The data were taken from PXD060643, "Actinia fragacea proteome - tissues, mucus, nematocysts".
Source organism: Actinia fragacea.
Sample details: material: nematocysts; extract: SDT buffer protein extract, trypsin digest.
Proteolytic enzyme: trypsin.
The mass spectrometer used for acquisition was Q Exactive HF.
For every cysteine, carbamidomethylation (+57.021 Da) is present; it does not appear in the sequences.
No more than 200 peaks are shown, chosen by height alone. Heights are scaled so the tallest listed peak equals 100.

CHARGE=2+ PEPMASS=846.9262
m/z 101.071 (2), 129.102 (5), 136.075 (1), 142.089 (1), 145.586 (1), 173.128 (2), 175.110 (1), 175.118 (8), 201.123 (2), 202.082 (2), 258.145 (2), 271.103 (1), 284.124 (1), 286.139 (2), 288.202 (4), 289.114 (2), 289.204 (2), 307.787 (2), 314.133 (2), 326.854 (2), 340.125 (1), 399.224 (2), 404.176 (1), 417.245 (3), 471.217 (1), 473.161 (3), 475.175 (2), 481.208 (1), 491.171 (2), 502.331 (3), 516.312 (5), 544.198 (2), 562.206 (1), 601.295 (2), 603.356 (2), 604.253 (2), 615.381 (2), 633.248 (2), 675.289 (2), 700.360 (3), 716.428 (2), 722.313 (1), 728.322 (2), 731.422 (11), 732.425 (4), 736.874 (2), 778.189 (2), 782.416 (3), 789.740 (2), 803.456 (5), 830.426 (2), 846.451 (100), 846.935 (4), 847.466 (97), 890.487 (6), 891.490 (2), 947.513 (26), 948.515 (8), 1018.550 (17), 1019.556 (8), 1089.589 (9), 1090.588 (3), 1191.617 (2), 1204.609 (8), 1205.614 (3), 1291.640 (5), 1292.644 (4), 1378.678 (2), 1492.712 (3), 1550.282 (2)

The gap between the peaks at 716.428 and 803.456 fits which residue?
Difference 87.028, in line with serine (S) (residue mass 87.032).

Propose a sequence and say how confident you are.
{"ISGGSSN(deam)AAGSSTVVELR": 0.99}

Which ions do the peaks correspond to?
173.13 a2, 175.12 y1, 201.12 b2, 202.08 internal SGG, 258.15 b3, 288.20 y2, 289.11 internal SGGS, 289.20 y2 isotope, 417.25 y3, 471.22 b6-H2O, 516.31 y4, 604.25 b7, 615.38 y5, 675.29 b8, 716.43 y6, 728.32 b9-H2O, 803.46 y7, 890.49 y8, 891.49 y8 isotope, 947.51 y9, 948.52 y9 isotope, 1018.55 y10, 1019.56 y10 isotope, 1089.59 y11, 1090.59 y11 isotope, 1204.61 y12, 1205.61 y12 isotope, 1291.64 y13, 1292.64 y13 isotope, 1378.68 y14, 1492.71 y16

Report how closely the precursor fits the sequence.
With a calculated m/z of 846.9236, the error comes to +3.1 ppm.